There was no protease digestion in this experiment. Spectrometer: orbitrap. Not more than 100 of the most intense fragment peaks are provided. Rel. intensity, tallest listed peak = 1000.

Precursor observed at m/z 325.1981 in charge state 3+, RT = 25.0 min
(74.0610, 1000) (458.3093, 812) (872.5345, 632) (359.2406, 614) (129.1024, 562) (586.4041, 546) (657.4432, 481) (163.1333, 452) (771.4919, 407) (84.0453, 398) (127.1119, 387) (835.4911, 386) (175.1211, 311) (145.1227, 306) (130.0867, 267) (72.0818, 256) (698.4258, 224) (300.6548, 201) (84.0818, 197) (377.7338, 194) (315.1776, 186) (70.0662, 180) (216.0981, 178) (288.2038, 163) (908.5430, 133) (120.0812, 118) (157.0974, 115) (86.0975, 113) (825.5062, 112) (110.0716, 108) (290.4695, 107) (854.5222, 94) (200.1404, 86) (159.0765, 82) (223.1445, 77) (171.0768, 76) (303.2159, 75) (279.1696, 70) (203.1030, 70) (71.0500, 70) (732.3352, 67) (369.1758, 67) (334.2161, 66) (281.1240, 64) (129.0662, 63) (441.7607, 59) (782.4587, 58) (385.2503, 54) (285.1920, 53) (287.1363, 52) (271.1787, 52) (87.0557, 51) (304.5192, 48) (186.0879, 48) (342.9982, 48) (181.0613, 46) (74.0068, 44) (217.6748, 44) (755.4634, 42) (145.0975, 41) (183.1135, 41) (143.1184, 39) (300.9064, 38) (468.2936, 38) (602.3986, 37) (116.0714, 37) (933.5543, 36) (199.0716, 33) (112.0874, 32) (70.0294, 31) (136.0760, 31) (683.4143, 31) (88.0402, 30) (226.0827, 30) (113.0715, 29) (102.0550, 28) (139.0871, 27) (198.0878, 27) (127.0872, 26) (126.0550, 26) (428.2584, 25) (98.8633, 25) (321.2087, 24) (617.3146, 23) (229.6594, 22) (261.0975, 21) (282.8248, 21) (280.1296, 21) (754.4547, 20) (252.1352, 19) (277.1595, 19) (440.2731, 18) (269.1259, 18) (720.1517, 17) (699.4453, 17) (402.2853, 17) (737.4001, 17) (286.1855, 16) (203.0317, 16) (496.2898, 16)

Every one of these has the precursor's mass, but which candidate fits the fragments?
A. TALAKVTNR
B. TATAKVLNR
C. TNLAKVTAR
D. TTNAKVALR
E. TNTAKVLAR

D, i.e. TTNAKVALR.

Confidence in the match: high
Peak annotations: 72.0818 = immonium V; 74.0610 = a1+; 84.0818 = immonium K-NH3; 86.0975 = immonium L/I; 87.0557 = immonium N; 112.0874 = immonium R-NH3; 175.1211 = y1+; 186.0879 = int NA; 198.0878 = int TN-H2O; 200.1404 = int AK; 203.1030 = b2+; 216.0981 = int TN; 229.6594 = y4++; 269.1259 = int TNA-H2O; 271.1787 = y2-NH3+; 285.1920 = y5-NH3++; 287.1363 = int TNA; 288.2038 = y2+; 359.2406 = y3+; 377.7338 = y7-NH3++; 428.2584 = y8-NH3++; 458.3093 = y4+; 586.4041 = y5+; 657.4432 = y6+; 754.4547 = y7-NH3+; 771.4919 = y7+; 854.5222 = y8-H2O+; 872.5345 = y8+